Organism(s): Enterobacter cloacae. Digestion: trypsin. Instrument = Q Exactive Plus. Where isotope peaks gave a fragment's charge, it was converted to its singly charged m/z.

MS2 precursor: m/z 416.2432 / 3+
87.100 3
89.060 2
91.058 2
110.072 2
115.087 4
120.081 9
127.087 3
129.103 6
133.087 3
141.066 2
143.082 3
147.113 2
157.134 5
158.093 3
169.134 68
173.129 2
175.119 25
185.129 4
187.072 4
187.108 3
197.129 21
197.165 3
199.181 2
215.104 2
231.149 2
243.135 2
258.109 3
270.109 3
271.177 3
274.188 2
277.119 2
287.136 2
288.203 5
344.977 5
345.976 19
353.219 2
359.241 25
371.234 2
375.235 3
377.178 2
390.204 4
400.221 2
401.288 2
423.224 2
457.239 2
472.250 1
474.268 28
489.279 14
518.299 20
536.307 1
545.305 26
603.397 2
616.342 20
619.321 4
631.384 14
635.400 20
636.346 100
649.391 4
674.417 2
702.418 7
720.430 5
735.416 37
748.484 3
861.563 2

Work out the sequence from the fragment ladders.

The precursor ion (m/z 416.2432, charge 3+) has a neutral mass of 1245.708 Da.

Here is the y series, read from the C-terminus and starting from water plus a proton (19.018):
y1 175.119: +156.101 = R
y2 288.203: +113.084 = L/I
y3 359.241: +71.038 = A
y4 474.268: +115.027 = D
y5 545.305: +71.037 = A
y6 616.342: +71.037 = A
Step from the last y ion to MH+: 630.37 = a gap, left open

The b ions, taken from the N-terminus, build up from a proton (1.007):
b(n) 371.234: +370.227 = a gap, left open
b(n) 518.299: +147.065 = F
b(n) 631.384: +113.085 = L/I
b(n) 702.418: +71.034 = A

From these steps alone: [370.227]FLAADALR. I and L are not distinguished.

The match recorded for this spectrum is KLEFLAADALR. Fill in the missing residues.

KLE accounts for the 370.227 gap (calc. 370.222).
Calculated mass 1245.708 Da; observed 1245.708 Da.

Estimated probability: 99%
Peak labels: 120.081 imm F, 158.093 y1-NH3+, 175.119 y1+, 258.109 int AAD, 271.177 y2-NH3+, 288.203 y2+, 353.219 b3-H2O+, 359.241 y3+, 371.234 b3+, 390.204 int LEF, 457.239 y4-NH3+, 474.268 y4+, 518.299 b4+, 545.305 y5+, 616.342 y6+, 631.384 b5+, 702.418 b6+